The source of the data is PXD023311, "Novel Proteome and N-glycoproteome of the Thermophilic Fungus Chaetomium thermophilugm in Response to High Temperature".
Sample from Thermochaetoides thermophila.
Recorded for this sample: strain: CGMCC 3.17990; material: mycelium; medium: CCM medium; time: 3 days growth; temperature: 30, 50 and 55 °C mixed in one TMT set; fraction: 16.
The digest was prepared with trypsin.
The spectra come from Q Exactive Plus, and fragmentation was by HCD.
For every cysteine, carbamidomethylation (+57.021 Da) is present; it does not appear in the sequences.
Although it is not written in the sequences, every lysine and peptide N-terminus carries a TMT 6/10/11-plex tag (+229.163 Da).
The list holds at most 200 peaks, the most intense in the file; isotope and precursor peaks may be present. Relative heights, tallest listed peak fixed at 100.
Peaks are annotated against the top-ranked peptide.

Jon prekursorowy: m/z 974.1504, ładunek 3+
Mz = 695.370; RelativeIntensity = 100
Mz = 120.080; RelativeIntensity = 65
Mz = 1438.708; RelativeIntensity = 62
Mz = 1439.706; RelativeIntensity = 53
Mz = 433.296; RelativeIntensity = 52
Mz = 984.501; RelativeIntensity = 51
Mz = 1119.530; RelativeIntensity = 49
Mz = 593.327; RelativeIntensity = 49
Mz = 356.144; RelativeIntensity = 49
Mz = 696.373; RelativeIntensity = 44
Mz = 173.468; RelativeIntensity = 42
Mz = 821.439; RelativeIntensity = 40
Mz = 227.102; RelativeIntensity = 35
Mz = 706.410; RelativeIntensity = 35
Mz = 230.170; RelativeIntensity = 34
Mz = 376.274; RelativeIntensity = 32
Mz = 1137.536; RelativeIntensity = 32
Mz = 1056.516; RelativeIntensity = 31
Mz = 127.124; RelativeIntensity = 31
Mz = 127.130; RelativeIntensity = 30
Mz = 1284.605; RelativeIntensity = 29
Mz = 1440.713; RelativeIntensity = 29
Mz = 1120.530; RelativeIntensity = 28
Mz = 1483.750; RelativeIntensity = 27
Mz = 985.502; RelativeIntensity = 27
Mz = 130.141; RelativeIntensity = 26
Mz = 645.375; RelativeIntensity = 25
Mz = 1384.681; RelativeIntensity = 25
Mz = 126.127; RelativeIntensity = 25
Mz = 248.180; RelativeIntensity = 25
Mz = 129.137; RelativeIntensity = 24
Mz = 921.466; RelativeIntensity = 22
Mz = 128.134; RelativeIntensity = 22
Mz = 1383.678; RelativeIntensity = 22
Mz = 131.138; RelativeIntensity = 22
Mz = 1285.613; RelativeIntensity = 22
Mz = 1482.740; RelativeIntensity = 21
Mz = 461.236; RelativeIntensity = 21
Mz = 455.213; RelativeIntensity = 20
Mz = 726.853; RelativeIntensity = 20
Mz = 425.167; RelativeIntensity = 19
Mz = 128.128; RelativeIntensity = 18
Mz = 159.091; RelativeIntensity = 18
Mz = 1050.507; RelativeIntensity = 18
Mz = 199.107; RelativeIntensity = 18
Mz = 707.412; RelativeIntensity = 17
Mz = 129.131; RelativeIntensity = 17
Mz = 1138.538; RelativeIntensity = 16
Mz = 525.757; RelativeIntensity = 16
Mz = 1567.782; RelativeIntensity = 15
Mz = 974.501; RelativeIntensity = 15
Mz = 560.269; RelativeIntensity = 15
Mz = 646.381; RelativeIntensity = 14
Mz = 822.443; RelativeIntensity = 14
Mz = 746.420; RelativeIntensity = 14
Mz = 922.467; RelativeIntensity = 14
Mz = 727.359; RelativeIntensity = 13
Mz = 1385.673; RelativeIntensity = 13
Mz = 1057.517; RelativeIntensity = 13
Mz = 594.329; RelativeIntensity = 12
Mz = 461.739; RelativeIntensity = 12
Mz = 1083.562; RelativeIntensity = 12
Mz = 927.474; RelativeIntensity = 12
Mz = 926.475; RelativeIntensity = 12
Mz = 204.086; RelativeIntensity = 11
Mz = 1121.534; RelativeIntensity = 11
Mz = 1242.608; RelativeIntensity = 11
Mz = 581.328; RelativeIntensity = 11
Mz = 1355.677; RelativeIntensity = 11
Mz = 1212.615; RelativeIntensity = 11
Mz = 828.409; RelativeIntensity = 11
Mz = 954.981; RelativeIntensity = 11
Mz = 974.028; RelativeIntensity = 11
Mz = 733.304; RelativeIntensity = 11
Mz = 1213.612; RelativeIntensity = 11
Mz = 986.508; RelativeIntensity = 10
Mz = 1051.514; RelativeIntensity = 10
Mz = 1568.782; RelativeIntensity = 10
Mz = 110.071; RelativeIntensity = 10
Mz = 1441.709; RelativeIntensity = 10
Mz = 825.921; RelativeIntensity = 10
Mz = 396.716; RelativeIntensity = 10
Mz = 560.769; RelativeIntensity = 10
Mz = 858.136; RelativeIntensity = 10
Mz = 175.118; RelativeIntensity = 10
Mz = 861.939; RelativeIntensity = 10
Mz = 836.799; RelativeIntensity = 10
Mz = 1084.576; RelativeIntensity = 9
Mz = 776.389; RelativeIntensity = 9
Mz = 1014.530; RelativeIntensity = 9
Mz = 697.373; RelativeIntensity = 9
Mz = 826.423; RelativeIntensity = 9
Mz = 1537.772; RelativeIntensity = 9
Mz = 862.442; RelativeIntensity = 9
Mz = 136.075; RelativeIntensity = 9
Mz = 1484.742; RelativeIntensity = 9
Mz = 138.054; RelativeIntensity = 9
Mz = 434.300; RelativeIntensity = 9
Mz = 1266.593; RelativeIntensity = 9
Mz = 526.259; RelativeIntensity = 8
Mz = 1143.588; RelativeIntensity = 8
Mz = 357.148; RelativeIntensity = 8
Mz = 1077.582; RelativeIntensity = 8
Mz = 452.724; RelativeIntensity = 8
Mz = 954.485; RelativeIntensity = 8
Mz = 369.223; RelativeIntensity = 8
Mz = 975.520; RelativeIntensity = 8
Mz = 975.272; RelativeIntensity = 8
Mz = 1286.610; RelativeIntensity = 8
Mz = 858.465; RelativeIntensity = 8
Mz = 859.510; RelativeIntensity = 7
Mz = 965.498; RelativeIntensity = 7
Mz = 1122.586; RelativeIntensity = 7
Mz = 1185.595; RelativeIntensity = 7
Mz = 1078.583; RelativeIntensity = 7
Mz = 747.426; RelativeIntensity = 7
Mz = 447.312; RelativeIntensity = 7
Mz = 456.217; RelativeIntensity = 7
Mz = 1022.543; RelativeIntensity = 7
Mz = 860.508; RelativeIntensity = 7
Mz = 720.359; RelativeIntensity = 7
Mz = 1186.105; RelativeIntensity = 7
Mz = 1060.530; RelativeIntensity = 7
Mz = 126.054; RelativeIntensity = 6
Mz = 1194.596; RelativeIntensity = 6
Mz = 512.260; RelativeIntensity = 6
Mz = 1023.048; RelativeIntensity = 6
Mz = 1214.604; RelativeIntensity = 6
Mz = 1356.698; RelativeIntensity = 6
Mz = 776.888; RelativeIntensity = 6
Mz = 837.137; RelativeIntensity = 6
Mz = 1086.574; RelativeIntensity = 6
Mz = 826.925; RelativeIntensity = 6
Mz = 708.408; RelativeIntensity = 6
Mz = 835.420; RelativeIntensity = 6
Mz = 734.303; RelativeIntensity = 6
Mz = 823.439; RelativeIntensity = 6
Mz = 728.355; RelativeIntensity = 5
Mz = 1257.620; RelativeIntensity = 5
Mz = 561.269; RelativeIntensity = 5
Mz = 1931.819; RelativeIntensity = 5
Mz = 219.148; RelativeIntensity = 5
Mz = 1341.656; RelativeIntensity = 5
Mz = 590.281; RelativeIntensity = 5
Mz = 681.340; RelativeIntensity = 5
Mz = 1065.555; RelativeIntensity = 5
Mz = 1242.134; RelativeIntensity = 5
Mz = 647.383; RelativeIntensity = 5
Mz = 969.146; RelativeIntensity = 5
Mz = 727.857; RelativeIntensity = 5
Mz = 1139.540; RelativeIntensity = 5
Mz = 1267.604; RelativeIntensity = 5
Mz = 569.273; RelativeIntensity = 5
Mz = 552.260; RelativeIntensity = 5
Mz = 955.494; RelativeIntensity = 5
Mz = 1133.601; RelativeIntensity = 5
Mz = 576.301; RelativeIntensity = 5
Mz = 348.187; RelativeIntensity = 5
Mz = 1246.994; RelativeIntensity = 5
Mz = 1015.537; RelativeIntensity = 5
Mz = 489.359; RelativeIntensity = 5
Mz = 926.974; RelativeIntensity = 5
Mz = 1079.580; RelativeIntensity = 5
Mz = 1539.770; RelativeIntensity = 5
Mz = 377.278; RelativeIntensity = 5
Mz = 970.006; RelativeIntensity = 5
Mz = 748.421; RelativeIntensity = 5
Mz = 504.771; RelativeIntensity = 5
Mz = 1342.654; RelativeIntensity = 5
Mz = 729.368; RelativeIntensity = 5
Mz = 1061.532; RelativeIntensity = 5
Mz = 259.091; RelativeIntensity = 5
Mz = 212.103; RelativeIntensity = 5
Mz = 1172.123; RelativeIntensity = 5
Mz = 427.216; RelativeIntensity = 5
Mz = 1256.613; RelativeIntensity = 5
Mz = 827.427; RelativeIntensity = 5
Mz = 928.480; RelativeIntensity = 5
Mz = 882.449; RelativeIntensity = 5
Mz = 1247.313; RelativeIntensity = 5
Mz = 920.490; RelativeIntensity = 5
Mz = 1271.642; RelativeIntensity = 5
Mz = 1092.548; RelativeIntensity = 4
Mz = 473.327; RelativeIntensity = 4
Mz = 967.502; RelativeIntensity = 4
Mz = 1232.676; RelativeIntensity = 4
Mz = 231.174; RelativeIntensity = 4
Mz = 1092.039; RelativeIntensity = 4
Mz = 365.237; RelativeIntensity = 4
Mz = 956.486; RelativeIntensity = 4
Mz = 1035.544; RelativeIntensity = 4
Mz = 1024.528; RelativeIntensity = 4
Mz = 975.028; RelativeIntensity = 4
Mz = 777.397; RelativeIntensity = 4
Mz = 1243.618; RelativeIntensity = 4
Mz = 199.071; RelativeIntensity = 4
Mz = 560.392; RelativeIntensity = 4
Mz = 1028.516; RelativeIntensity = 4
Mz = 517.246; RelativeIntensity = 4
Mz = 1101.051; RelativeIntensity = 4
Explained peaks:
- y1 +K, 376.274
- y2 +G, 433.296
- y3 +C, 593.327
- y4 +L, 706.410
- y5 +D, 821.439
- y6 +Y, 984.501
- y7 +V, 1083.562
- y8 +E, 1212.615
- y9 +Q[Deamidated], 1341.656
- y10 +P, 1438.708
- y11 +V, 1537.772
- b3 +FGF, 581.328
- b4 +N, 695.370
- b6 +PE, 921.466
- b7 +E, 1050.507
- b8 +S, 1137.536
- b9 +F, 1284.605
- b10 +V, 1383.678
- b11 +V, 1482.740
- y3-NH3, 576.301
- y7-H2O, 1065.555
- y8-H2O, 1194.596
- b8-H2O, 1119.530
- b9-H2O, 1266.593
- a9, 1256.613
- a10, 1355.677
- PE-CO internal, 199.107
- NP internal, 212.103
- PE internal, 227.102
- EE internal, 259.091
- PEE internal, 356.144
- VPQ[Deamidated]E internal, 455.213
- PQ[Deamidated]EVYD internal, 733.304
- F immonium, 120.080
- Y immonium, 136.075
- intact tag, 230.170
- tag reporter, 126.127
- tag reporter, 127.124
- tag reporter, 127.130
- tag reporter, 128.128
- tag reporter, 128.134
- tag reporter, 129.131
- tag reporter, 129.137
- tag reporter, 130.141
- tag reporter, 131.138
- intact tag 13C, 231.174
- PEE internal 13C, 357.148
- y1 13C, 377.278
- y2 13C, 434.300
- VPQ[Deamidated]E internal 13C, 456.217
- y3 13C, 594.329
- b4 13C, 696.373
- b4 13C2, 697.373
- y4 13C, 707.412
- PQ[Deamidated]EVYD internal 13C, 734.303
- y5 13C, 822.443
- y5 13C2, 823.439
- b6 13C, 922.467
- y6 13C, 985.502
- y6 13C2, 986.508
- b7 13C, 1051.514
- b8-H2O 13C, 1120.530
- b8-H2O 13C2, 1121.534
- b8 13C, 1138.538
- b8 13C2, 1139.540
- y8 13C, 1213.612
- a9 13C, 1257.620
- b9-H2O 13C, 1267.604
- b9 13C, 1285.613
- b9 13C2, 1286.610
- y9 13C, 1342.654
- b10 13C, 1384.681
- b10 13C2, 1385.673
- y10 13C, 1439.706
- y10 13C2, 1440.713
- y10 13C3, 1441.709
- b11 13C, 1483.750
- b11 13C2, 1484.742
Suggested sequence: FGFNPEESFVVPQ[Deamidated]EVYDLCGK
Estimated probability: 0.99
Elemental formula: C129[13C]8H200N26[15N]2O40S
Calculated monoisotopic mass: 2919.4406 Da
Error: -3.9 ppm
Source protein: Transketolase (CTHT_0066780, G0SGL7)
Location: 280-300
Species: Chaetomium thermophilum
Measured neutral mass: 2919.429 Da